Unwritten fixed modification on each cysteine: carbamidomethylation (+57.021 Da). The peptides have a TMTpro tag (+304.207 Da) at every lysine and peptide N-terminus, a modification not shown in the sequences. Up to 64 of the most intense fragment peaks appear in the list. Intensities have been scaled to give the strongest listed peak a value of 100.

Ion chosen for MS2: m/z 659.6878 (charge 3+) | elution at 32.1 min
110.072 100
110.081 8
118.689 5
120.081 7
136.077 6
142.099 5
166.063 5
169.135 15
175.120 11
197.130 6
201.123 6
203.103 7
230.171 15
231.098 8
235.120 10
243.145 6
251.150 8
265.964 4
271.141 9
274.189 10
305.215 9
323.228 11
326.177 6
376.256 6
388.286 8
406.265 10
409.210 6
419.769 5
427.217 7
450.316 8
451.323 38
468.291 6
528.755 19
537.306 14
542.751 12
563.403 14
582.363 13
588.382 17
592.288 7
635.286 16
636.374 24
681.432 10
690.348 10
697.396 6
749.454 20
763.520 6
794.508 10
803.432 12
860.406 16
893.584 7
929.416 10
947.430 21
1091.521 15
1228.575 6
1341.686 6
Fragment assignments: [(175.12, "y1+ +R"), (274.19, "y2+ +V"), (690.35, "y6+"), (803.43, "y7+ +L"), (1091.52, "y9+ +CQ"), (1228.58, "y10+ +H"), (406.27, "b1+ +T"), (537.31, "b2+ +M"), (636.37, "b3+ +V"), (749.45, "b4+ +L"), (110.07, "immonium H"), (305.22, "tag ion")]
Potential peptides:
1. TMVLHCQLSAEEVR - fairly high
Mods: only the fixed ones
Formula: C77[13C]7H142N22[15N]2O26S2
Error: +13.7 ppm
Explained intensity: 37%
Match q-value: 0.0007
Measured neutral mass: 1976.042 Da
Stretches of unproven order: C6-Q7, S9-E12

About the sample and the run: The sample originates from Mus musculus. Conditions of this sample: material: medial prefrontal cortex. Cleavage enzyme: trypsin. Acquired on Orbitrap Fusion Lumos.